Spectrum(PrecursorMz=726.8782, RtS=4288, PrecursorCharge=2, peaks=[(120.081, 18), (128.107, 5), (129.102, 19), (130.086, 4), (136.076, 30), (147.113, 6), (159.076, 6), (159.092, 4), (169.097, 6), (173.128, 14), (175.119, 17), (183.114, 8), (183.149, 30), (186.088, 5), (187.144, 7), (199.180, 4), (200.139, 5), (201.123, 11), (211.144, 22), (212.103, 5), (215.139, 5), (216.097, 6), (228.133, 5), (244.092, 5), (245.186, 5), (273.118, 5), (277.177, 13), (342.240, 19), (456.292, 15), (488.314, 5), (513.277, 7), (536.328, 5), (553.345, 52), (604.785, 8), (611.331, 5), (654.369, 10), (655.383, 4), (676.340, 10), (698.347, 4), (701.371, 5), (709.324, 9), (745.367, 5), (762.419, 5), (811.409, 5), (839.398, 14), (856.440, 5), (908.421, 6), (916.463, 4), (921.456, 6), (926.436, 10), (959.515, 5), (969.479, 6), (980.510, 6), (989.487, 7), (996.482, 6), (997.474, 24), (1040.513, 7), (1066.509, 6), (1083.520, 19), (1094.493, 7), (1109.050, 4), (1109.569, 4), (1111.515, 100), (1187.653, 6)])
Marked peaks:
m/z 136.076: Y immonium
m/z 245.186: y2
m/z 273.118: internal SAN
m/z 342.240: y3
m/z 513.277: b4
m/z 604.785: b10++
m/z 676.340: b5
m/z 811.409: a6
m/z 839.398: b6
m/z 908.421: b7-H2O
m/z 926.436: b7
m/z 969.479: a8
m/z 997.474: b8
m/z 1083.520: a9
m/z 1094.493: b9-NH3
m/z 1111.515: b9
First choice: DRLQYYSANPLL
ID confidence: 99%
Modified residues: none
Error: +0.7 ppm
Backbone bonds with an ion: 7 of 11
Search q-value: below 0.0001
Protein match: Homeobox protein Hox-A11 (HOXA11, P31270)
Protein's organism: Homo sapiens
Stretches of unproven order: D1-Q4

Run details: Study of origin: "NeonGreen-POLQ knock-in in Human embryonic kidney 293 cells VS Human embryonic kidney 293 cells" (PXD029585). The sample was obtained from Homo sapiens. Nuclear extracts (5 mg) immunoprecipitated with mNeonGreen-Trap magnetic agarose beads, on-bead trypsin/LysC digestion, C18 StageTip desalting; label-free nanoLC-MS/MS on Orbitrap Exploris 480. The sample: strain: HEK-293T; material: nuclear extract; extract: mNeonGreen-Trap immunoprecipitation. Peptides were generated by digestion with trypsin. Spectra from Orbitrap Exploris 480, fragmentation method HCD.